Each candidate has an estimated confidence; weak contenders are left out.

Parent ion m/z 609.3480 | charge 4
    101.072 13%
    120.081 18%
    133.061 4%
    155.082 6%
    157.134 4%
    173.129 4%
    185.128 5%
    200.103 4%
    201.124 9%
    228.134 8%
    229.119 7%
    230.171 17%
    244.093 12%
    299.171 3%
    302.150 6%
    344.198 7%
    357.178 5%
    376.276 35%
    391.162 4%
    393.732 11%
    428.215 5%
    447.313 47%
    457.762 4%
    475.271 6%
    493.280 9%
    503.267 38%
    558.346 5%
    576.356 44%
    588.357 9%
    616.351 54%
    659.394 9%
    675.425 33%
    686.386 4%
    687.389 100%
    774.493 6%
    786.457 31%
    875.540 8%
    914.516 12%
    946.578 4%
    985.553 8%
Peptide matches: {"(+229.16)-SGELAVQALDQFATVVEAK(+229.16)": "99%"}
Precursor error: +4.4 ppm
Explained intensity: 92%
Cleavages seen: 13 of 18
Source protein: Very long-chain specific acyl-CoA dehydrogenase, mitochondrial (Acadvl, P50544)
Taxon: Mus musculus
Order taken from the database: S1-E3, L9-F12
Matched peaks:
    101.072 13% "imm Q"
    120.081 18% "imm F"
    133.061 4% "unknown"
    155.082 6% "unknown"
    157.134 4% "int LA-28"
    173.129 4% "int TV-28"
    185.128 5% "int LA"
    200.103 4% "int QA"
    201.124 9% "int TV"
    228.134 8% "int VQ"
    229.119 7% "int LD"
    230.171 17% "tag ion"
    244.093 12% "int DQ"
    299.171 3% "int AVQ"
    302.150 6% "unknown"
    344.198 7% "unknown"
    357.178 5% "int LDQ"
    376.276 35% "y(1)"
    391.162 4% "int DQF"
    393.732 11% "unknown"
    428.215 5% "int QALD"
    447.313 47% "y(2)"
    457.762 4% "unknown"
    475.271 6% "a(3)"
    493.280 9% "unknown"
    503.267 38% "b(3)"
    558.346 5% "y(3)-18"
    576.356 44% "y(3)"
    588.357 9% "a(4)"
    616.351 54% "b(4)"
    659.394 9% "a(5)"
    675.425 33% "y(4)"
    686.386 4% "unknown"
    687.389 100% "b(5)"
    774.493 6% "y(5)"
    786.457 31% "b(6)"
    875.540 8% "y(6)"
    914.516 12% "b(7)"
    946.578 4% "y(7)"
    985.553 8% "b(8)"

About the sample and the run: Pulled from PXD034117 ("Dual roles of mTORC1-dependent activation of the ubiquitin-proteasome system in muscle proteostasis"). Species: Mus musculus. Conditions of this sample: material: skeletal muscle. Cleaved with trypsin. Mass spectrometer used: Q Exactive HF.